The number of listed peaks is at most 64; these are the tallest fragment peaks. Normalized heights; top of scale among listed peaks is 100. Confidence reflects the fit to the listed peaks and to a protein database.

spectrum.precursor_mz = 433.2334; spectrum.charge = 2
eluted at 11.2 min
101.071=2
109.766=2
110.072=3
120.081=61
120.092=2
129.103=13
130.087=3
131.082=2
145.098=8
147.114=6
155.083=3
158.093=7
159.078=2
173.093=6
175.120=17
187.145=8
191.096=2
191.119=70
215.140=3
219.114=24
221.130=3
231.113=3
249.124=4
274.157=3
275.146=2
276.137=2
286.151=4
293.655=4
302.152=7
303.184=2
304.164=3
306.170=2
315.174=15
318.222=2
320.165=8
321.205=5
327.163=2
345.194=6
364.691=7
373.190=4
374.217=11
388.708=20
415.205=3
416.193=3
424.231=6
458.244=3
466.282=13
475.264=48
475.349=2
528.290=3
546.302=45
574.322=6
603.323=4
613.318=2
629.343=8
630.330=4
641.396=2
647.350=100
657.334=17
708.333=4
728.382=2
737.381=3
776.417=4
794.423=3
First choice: AFTATAQR
Assignment confidence: almost certain
Competing matches: none
Molecular formula: C37H60N12O12 | Mass error: +7.9 ppm | Matched intensity: 77% | Bonds covered: 6 of 7 | Protein: Histidine kinase (C3Y92_18745, A0A4P6HPE6) | Measured neutral mass: 864.452 Da | Stretches of unproven order: A6-Q7
Ions assigned: 101.071 (imm(Q)); 120.081 (imm(F)); 145.098 (TA-CO internal); 155.083 (TA-H2O internal); 158.093 (y1-NH3); 173.093 (TA internal); 175.120 (y1); 191.119 (a2); 219.114 (b2); 221.130 (FT-CO internal); 231.113 (FT-H2O internal); 249.124 (FT internal); 286.151 (y2-NH3); 302.152 (b3-H2O); 315.174 (y6-H2O²⁺); 320.165 (b3); 373.190 (b4-H2O); 374.217 (y3); 388.708 (y7-H2O²⁺); 424.231 (precursor-H2O²⁺); 475.264 (y4); 528.290 (y5-H2O); 546.302 (y5); 629.343 (y6-H2O); 630.330 (y6-NH3); 647.350 (y6); 776.417 (y7-H2O); 794.423 (y7)

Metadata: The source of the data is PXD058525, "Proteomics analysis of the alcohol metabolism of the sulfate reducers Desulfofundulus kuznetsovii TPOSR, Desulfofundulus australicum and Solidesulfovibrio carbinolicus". Label-free proteomics of sulfate-reducing bacteria grown on different alcohols as electron donors, with lactate as a non-alcohol control, to identify the alcohol dehydrogenases and aldehyde oxidoreductases used. Desulfofundulus kuznetsovii TPOSR was grown on methanol, ethanol, propanediols, butanol, pentanol and heptanol, with and without cobalt and vitamin B12. Desulfofundulus australicum and Solidesulfovibrio carbinolicus were grown on methanol, ethanol and lactate, in biological triplicates. The sample: material: cells; genotype: wild type; treatment: electron donor: methanol; dose: 20 mM; medium: sulfate basal medium with cobalt and vitamin B12; time: mid-exponential phase. Proteolysis was carried out with trypsin. How were the spectra acquired? On Orbitrap Exploris 480, using HCD.